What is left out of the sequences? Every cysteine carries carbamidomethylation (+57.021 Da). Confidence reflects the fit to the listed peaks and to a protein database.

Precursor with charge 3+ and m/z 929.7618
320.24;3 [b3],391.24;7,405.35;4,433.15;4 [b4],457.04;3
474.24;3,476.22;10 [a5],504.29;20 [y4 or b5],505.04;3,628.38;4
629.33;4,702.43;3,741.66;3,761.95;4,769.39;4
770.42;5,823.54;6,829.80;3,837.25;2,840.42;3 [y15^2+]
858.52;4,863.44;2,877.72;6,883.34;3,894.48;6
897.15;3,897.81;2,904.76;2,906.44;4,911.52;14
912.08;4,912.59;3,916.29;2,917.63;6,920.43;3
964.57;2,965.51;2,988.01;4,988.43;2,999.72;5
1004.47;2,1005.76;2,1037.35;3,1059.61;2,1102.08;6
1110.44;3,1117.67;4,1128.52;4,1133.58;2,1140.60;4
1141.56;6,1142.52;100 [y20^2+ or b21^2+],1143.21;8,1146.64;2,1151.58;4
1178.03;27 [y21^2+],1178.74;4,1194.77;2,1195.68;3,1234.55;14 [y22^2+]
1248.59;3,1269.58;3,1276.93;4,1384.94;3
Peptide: GVYLAPSQYEAGFM(ox)SLAHTDEDIEK (confidence 90%)
PTMs: oxidation on M14
Formula: C123H183N29O43S
Calculated monoisotopic mass: 2786.2745 Da
Mass error: -3.9 ppm
Intensity explained: 46%
Backbone bonds with an ion: 3 of 24
Species: Prymnesium parvum
Neutral mass: 2786.264 Da
Order taken from the database: G1-Y3, A5-E10, A11-K25

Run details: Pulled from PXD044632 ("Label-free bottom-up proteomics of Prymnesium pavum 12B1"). organism=Prymnesium parvum. Cleavage enzyme: trypsin. Fragmentation by CID; spectra measured on Orbitrap Fusion. The fragment scans are low resolution (about ±0.5 m/z).